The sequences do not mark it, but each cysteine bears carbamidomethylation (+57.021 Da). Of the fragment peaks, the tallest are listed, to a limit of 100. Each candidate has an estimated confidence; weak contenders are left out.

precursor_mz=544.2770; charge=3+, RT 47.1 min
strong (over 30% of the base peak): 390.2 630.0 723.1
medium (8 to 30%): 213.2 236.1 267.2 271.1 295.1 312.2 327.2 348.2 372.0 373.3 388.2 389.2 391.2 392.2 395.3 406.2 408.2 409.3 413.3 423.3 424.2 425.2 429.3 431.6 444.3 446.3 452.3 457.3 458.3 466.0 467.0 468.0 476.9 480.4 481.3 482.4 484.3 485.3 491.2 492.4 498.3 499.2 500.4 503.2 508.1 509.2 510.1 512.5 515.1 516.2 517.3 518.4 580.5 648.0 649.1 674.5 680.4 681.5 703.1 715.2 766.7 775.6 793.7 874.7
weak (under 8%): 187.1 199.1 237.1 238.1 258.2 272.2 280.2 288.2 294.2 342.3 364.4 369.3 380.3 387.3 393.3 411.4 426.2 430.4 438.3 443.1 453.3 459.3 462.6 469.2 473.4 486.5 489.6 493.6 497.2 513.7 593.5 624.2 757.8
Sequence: VSWVDDKGEVQVNR (prob. 99%)
Modified residues: none; Formula: C70H111N21O24; Monoisotopic mass: 1629.8111 Da; Mass error: -1.2 ppm; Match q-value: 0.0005
Labelled peaks:
y3	388.2
y4	516.2
y10++	580.5
y11++	630.0
y12++	723.1
b2	187.1
b3	373.3
b8++ or a4	444.3
y4 iso1	517.3

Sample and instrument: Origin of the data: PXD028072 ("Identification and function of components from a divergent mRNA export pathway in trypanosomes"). Derived from Trypanosoma cruzi Dm28c. Recorded for this sample: strain: Dm28c; treatment: pull-down bait TceIF4AIII. The digesting enzyme was trypsin. Acquired on LTQ Orbitrap XL ETD. MS2 resolution: low (0.5 m/z tolerance).